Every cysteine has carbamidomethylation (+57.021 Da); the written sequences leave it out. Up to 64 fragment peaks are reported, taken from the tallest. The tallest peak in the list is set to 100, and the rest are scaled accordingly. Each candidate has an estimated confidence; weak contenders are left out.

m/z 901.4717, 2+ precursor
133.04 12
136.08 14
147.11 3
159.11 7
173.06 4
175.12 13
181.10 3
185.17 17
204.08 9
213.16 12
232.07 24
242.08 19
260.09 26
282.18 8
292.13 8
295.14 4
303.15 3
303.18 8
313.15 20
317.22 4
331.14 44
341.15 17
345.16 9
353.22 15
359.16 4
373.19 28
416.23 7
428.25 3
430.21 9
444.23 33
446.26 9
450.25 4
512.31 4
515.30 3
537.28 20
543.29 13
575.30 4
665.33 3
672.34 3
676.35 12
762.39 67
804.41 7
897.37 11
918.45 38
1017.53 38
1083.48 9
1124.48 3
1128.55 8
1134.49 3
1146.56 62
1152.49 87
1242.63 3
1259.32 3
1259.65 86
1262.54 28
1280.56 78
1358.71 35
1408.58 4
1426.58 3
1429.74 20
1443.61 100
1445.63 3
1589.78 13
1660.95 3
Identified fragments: {"147.11": "y1", "317.22": "y3", "446.26": "y4", "575.30": "y5", "676.35": "y6", "804.41": "y7", "918.45": "y8", "1017.53": "y9", "1146.56": "y10", "1259.65": "y11", "1358.71": "y12", "1429.74": "y13", "1589.78": "y14", "213.16": "b2", "373.19": "b3", "444.23": "b4", "543.29": "b5", "428.25": "y4-18", "1128.55": "y10-18", "1242.63": "y11-17", "185.17": "a2", "416.23": "a4", "515.30": "a5", "331.14": "internal CAV", "341.15": "internal QTE-18", "345.16": "internal ICA", "359.16": "internal QTE", "133.04": "immonium C(cam)"}
Suggested sequence: VICAVLEVNQTEEGIK (0.99)
PTMs: only the fixed ones; Error: -0.2 ppm; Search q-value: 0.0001; Species: Trichoplusia ni

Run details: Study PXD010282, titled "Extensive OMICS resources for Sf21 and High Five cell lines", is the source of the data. The study covers Spodoptera frugiperda and Trichoplusia ni. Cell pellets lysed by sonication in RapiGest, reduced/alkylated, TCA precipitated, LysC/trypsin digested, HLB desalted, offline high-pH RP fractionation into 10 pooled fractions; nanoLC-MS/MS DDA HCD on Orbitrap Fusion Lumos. Sample conditions: strain: High Five; material: cells; extract: tryptic peptides, high pH reversed-phase prefractionated; method: MaxQuant Andromeda peak list, HCD FTMS. Proteins were cut into peptides with trypsin. These are deconvoluted peaks, so an ion of higher charge, the precursor included, can appear at its 1+ m/z.